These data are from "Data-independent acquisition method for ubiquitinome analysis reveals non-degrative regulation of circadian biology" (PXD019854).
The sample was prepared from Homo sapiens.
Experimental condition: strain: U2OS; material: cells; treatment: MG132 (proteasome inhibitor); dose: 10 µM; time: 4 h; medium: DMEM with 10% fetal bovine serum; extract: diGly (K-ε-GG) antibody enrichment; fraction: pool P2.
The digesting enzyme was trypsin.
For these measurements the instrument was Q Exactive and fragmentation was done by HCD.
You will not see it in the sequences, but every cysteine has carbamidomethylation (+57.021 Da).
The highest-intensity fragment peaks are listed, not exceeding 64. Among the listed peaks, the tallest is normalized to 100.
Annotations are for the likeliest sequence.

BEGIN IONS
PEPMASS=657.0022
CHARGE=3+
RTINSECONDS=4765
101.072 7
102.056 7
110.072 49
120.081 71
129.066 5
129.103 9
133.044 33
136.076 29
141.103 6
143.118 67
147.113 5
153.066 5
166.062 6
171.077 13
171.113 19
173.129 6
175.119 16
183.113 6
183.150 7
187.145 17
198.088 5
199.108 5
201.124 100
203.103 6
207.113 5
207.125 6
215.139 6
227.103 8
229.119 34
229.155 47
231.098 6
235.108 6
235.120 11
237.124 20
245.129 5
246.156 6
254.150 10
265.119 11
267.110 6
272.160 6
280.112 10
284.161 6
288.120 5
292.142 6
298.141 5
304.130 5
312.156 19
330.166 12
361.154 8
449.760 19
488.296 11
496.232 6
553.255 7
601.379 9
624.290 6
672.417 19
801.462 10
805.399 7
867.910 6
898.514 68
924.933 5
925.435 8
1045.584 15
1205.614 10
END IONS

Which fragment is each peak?
* 102.056 = immonium E
* 120.081 = immonium F
* 133.044 = immonium C(cam)
* 136.076 = immonium Y
* 175.119 = y1
* 187.145 = internal LT-CO
* 199.108 = internal PE-CO
* 201.124 = a2
* 207.113 = internal YA-CO
* 215.139 = internal LT
* 227.103 = internal PE
* 229.119 = b2
* 235.108 = internal YA
* 237.124 = internal TY-CO
* 245.129 = internal FP
* 246.156 = y2
* 254.150 = internal ASL-H2O
* 265.119 = internal TY
* 272.160 = internal ASL
* 298.141 = internal PEA
* 312.156 = b3-H2O
* 330.166 = b3
* 361.154 = internal SLC
* 449.760 = y7²⁺
* 488.296 = y3
* 601.379 = y4
* 672.417 = y5
* 801.462 = y6
* 898.514 = y7
* 1045.584 = y8
* 1205.614 = y9

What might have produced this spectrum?
DLTYASLCFPEAIK[+114.0429]AR - near certain

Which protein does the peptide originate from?
Polyunsaturated fatty acid 5-lipoxygenase (ALOX5, P09917), residues 443 to 458.

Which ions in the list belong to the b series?
b2 and b3.

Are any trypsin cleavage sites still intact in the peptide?
It has none.